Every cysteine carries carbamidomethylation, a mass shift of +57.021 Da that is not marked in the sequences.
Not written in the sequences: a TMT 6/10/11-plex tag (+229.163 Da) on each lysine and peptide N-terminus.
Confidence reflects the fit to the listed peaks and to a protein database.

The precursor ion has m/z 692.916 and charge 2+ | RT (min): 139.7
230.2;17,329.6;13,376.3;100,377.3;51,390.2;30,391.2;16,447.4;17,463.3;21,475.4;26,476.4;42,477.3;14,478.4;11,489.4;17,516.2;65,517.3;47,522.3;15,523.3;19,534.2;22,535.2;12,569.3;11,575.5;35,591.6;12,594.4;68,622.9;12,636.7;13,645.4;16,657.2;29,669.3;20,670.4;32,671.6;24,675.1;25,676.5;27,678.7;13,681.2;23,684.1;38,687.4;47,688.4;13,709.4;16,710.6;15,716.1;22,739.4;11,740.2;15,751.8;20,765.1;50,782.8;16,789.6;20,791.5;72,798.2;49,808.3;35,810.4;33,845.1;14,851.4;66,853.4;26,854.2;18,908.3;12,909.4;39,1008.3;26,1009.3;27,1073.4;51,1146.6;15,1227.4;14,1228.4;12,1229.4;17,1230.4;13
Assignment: FVVTDFAK (0.99)
Chemical formula: C61[13C]8H107N11[15N]2O16 | Monoisotopic mass: 1383.8168 Da | Cleavages seen: 6 of 7 | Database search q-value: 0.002 | Protein's organism: Homo sapiens | Specificity: one end was not made by the enzyme | Residues whose order the peaks leave open: F1-V2
Fragment annotation: 376.3: y1 +K; 447.4: y2 +A; 594.4: y3 +F; 709.4: y4 +D; 810.4: y5 +T; 909.4: y6 +V; 476.4: b2 +FV; 575.5: b3 +V; 676.5: b4 +T; 791.5: b5 +D; 684.1: p-H2O^2+; 477.3: b2 13C

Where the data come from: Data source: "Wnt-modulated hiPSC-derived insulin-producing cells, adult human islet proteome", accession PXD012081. The sample was prepared from Homo sapiens. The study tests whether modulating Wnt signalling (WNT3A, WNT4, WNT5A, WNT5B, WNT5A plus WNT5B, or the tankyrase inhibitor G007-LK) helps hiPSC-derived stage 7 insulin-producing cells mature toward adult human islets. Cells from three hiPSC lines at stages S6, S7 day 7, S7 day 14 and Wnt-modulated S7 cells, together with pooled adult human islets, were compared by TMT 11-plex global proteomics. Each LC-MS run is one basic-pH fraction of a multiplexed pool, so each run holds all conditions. Sample details: run type: fraction series; material: hiPSC-derived pancreatic endocrine cells and adult pancreatic islets (mixed in TMT pool); extract: basic pH reversed-phase peptide fraction. Proteolytic enzyme: trypsin. Data were collected with CID fragmentation on Orbitrap Fusion. Fragment m/z values are accurate only to about 0.5.